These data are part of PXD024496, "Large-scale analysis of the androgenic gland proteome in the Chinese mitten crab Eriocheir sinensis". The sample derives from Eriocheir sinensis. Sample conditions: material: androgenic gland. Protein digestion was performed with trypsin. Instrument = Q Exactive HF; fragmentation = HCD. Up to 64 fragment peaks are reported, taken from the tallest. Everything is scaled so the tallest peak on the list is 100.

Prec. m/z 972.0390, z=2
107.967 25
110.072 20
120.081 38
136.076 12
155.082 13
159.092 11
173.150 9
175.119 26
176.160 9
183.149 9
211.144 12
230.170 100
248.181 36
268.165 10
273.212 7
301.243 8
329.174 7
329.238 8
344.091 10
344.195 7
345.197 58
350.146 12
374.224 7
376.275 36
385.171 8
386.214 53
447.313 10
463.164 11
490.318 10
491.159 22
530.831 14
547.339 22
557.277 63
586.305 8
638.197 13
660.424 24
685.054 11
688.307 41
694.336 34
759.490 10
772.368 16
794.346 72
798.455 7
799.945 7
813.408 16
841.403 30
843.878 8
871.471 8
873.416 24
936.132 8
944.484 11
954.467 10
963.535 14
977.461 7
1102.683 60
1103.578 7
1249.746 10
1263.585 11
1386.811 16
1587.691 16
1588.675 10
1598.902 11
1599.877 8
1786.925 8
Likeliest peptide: [TMT6plex]-DPDHFPFVVLGNK[TMT6plex] [99%]
Modifications: a TMT 6/10/11-plex tag on the N-terminus and a TMT 6/10/11-plex tag on K13
Chemical formula: C86[13C]8H141N19[15N]2O23
Theoretical neutral mass: 1942.0718 Da
Mass error: -4.3 ppm
Bond coverage: 9 of 12
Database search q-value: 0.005
Measured neutral mass: 1942.063 Da
Order taken from the database: P2-D3, P6-V8
Labelled peaks:
- 376.275: y1
- 490.318: y2
- 547.339: y3
- 660.424: y4
- 759.490: y5
- 1102.683: y8
- 1249.746: y9
- 1386.811: y10
- 1598.902: y12
- 799.945: y12^2
- 345.197: b1
- 557.277: b3
- 694.336: b4
- 841.403: b5
- 813.408: a5
- 963.535: precursor-17^2
- 344.195: internal PFV
- 350.146: internal PDH
- 110.072: immonium H
- 120.081: immonium F
- 230.170: intact tag